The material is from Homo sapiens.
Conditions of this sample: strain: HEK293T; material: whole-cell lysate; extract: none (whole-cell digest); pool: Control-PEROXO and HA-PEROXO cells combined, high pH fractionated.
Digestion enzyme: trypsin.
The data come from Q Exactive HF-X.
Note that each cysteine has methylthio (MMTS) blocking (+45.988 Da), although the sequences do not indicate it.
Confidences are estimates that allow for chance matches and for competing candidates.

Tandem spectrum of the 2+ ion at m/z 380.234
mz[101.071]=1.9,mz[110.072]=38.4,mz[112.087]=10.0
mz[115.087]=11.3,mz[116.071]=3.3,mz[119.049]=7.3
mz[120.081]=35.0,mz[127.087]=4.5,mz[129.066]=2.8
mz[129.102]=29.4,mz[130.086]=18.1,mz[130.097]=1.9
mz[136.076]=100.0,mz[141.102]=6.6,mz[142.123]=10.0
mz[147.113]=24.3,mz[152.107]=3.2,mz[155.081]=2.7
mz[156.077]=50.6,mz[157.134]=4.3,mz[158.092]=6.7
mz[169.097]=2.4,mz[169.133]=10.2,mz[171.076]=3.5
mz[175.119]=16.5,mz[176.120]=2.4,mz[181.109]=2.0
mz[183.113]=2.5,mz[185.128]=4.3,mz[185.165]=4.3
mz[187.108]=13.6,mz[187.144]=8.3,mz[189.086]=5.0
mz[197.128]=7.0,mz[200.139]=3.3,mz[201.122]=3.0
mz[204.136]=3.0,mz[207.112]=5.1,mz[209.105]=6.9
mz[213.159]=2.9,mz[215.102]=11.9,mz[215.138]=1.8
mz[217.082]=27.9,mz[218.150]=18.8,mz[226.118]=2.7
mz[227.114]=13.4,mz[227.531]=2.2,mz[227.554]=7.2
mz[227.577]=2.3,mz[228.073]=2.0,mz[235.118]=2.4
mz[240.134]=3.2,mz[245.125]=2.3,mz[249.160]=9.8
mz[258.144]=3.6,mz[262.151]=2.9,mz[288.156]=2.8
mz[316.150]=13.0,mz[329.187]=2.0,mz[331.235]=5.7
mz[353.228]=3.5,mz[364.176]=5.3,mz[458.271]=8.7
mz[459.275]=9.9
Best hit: TLVDIAK (toss-up, 50%); alternatively VSELIAK (long shot, 5%)
The evidence is split between these peptides.
Fragment annotation (top candidate):
mz,ion
147.113,y1
218.150,y2
331.235,y3
215.138,b2
129.102,y1-H2O
130.086,y1-NH3
200.139,y2-H2O
201.122,y2-NH3
197.128,b2-H2O
187.144,a2